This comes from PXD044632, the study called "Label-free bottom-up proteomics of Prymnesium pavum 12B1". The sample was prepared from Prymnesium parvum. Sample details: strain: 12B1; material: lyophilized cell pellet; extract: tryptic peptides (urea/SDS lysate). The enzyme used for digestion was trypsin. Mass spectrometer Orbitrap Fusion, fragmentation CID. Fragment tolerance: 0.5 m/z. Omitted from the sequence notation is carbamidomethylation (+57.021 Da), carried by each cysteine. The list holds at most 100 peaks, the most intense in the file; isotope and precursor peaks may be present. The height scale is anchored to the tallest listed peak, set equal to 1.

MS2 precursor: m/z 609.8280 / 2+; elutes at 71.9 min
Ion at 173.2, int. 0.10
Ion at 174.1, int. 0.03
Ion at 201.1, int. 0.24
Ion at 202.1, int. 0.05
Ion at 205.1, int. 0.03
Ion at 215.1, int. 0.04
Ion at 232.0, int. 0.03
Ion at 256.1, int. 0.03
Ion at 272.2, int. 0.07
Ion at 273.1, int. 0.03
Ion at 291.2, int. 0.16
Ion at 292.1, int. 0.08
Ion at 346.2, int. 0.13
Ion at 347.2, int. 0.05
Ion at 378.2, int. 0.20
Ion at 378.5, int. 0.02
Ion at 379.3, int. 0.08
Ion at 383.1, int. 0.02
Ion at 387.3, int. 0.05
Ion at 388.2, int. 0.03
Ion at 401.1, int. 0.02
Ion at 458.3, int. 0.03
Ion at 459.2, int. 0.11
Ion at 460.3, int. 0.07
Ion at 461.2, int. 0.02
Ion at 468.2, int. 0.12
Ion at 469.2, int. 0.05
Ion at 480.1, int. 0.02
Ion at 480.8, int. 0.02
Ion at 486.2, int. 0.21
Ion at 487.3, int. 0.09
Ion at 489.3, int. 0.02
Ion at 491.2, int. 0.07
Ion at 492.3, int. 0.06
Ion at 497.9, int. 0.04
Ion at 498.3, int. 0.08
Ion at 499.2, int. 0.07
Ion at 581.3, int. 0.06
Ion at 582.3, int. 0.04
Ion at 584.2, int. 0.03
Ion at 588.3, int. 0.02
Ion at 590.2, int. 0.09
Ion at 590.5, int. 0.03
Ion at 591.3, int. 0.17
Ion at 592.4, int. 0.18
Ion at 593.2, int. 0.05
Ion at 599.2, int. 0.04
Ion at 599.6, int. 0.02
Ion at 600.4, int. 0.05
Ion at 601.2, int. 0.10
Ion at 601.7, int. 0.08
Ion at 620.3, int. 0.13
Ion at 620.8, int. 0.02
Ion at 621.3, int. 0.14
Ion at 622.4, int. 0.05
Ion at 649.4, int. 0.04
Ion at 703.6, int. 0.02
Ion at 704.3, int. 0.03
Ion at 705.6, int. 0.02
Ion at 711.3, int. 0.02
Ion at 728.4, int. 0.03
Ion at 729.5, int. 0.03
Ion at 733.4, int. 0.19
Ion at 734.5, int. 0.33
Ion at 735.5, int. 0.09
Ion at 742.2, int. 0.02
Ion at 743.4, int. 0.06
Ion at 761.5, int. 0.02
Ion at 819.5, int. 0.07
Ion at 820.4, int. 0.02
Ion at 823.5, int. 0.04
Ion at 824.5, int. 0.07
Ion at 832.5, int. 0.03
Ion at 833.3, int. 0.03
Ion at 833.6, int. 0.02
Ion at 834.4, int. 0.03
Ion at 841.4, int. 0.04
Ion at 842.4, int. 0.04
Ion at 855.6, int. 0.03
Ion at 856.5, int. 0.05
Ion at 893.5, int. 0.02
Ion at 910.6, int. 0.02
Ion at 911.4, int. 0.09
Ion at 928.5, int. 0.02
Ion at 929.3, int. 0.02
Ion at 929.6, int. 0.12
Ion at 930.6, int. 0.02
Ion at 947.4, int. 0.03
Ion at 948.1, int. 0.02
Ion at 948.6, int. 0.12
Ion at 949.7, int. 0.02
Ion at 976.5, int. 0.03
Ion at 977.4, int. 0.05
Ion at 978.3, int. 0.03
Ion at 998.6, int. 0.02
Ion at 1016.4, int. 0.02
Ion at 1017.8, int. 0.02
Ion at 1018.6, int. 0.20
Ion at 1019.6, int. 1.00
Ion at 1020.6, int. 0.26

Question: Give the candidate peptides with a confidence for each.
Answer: TVADVIEISSGK - 0.99

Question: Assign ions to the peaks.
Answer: {"173.2": "a2", "201.1": "b2", "272.2": "b3", "291.2": "y3", "378.2": "y4", "458.3": "a5", "468.2": "b5-H2O", "486.2": "b5", "487.3": "b5 13C", "491.2": "y5", "581.3": "b6-H2O", "599.2": "b6", "620.3": "y6", "728.4": "b7", "733.4": "y7", "823.5": "b8-H2O", "832.5": "y8", "841.4": "b8", "928.5": "b9", "947.4": "y9", "1018.6": "y10"}

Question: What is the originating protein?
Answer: Plasma membrane ATPase (AB1Y20_014485, A0AB34IDV0), residues 408 to 419.